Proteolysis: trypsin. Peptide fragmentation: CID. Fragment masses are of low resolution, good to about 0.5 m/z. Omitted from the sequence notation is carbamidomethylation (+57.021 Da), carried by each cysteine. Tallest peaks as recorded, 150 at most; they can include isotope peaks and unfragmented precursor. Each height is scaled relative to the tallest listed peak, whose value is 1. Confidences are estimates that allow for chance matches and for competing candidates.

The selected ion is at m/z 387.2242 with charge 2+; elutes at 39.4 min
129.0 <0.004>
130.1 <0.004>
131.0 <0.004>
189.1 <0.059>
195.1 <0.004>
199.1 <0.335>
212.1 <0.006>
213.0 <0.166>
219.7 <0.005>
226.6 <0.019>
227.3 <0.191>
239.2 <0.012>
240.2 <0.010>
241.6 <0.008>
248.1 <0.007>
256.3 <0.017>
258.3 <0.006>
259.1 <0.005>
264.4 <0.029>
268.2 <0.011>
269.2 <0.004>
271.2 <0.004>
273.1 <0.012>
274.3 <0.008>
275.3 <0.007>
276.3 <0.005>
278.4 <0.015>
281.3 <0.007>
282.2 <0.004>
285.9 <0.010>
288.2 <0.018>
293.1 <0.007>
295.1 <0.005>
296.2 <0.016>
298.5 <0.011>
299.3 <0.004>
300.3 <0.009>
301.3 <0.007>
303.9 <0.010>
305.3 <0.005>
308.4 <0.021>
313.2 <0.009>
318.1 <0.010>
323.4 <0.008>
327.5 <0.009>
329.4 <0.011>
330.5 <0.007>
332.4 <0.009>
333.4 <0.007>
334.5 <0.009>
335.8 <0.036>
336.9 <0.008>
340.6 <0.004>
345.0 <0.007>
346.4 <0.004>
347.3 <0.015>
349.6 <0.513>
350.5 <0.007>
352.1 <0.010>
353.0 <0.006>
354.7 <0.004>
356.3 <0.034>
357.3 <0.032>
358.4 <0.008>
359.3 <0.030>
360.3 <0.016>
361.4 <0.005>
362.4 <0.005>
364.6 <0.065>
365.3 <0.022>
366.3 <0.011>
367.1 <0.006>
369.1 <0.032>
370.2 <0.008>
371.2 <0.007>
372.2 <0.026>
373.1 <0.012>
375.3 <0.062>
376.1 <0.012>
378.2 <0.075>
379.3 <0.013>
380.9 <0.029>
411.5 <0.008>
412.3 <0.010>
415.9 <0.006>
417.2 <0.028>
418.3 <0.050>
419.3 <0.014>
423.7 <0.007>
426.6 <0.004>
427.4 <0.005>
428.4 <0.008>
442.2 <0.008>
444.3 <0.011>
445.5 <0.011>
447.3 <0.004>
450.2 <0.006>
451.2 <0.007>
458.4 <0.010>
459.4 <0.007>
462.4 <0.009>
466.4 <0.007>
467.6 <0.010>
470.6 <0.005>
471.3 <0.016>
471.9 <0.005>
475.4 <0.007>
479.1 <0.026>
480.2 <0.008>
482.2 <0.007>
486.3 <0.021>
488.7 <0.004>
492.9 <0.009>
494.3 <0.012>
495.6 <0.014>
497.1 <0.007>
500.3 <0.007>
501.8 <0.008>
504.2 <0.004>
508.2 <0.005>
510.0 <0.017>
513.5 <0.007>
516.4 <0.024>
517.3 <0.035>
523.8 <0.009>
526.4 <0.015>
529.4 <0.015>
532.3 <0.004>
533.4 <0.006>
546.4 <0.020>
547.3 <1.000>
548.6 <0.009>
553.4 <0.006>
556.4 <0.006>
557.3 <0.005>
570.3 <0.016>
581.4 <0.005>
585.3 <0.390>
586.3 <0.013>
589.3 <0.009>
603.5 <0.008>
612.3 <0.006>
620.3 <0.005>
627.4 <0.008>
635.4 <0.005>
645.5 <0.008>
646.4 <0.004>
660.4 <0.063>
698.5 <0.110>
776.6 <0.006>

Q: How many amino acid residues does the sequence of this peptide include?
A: 7 residues.

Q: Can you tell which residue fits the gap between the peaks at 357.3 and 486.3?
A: It works out to 129.0, which fits glutamate (E) (residue mass 129.0).

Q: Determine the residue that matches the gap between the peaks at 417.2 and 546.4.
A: The residue mass of glutamate (E) is 129.0, which matches the gap of 129.2.

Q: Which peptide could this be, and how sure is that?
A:
1) KVEEVLG	95%

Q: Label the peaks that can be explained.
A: y2 = 189.1, b6(2+) = 349.6, b3 = 357.3, b3 13C = 358.4, parent-H2O(2+) = 378.2, y4 = 417.2, b4 = 486.3, y5 = 546.4, b5 = 585.3, b5 13C = 586.3, b6 = 698.5

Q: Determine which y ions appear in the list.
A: y2, y4 and y5.

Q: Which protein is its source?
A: Large ribosomal subunit protein uL4 (rplD, A6QJ91), residues 201 to 207.

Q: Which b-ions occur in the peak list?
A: b3, b4, b5 and b6.

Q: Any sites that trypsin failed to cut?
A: The missed-cleavage count is 1, with no cut after K1.